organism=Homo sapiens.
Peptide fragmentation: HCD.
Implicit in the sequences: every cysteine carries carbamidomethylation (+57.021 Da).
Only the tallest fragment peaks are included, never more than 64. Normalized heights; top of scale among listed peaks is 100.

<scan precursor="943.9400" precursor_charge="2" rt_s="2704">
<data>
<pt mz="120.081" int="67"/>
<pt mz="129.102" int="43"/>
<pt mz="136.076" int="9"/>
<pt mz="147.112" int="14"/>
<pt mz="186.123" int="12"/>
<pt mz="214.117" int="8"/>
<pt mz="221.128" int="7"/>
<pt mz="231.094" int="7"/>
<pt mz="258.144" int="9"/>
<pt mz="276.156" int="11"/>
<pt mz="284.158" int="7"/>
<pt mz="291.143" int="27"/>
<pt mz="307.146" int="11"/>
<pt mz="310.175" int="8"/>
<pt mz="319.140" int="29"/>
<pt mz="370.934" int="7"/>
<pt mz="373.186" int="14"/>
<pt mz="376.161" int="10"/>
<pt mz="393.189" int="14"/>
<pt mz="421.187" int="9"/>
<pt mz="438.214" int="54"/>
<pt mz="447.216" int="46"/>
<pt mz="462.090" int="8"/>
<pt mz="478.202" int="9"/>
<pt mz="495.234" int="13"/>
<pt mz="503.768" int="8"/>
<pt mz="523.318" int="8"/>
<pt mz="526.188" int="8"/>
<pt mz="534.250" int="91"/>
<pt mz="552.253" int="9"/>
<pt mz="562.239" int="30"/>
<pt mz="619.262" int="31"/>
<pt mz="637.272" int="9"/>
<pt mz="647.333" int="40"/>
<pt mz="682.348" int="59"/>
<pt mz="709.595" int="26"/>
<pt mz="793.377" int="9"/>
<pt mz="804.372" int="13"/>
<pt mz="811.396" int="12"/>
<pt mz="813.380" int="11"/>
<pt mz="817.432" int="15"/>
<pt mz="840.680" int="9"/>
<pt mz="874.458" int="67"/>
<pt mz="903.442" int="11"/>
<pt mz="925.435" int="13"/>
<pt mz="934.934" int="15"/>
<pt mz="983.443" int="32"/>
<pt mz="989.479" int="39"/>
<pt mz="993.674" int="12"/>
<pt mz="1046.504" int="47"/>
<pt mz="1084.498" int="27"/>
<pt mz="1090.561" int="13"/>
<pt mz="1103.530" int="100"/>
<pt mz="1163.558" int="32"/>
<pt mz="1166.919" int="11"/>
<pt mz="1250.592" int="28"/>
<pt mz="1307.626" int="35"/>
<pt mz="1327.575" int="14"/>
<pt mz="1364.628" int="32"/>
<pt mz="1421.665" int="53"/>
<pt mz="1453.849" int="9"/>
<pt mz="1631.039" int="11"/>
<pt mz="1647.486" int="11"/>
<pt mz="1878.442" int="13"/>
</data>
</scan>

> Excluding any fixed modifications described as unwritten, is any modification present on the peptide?
No modifications to list.

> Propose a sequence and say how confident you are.
FGGGFGGGFGGDGGLLSGNEK
Confidence in the match: 99%

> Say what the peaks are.
y1+ 147.112, y2+ 276.156, y4+ 447.216, y5+ 534.250, y6+ 647.333, y8+ 817.432, y9+ 874.458, y10+ 989.479, y11+ 1046.504, y12+ 1103.530, y13+ 1250.592, y14+ 1307.626, y15+ 1364.628, y16+ 1421.665, y18++ 813.380, b4+ 319.140, b8+ 637.272, y1-H2O+ 129.102, y2-H2O+ 258.144, y18-H2O++ 804.372, b7-H2O+ 562.239, b8-H2O+ 619.262, a4+ 291.143, parent-H2O++ 934.934, imm F 120.081

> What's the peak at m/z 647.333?
The ion observed at m/z 647.333 is y6+. It represents the last 6 residues (LSGNEK), charge 1+.

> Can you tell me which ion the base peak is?
Identity of m/z 1103.530: y12+ - the last 12 residues (GGDGGLLSGNEK), charge 1+.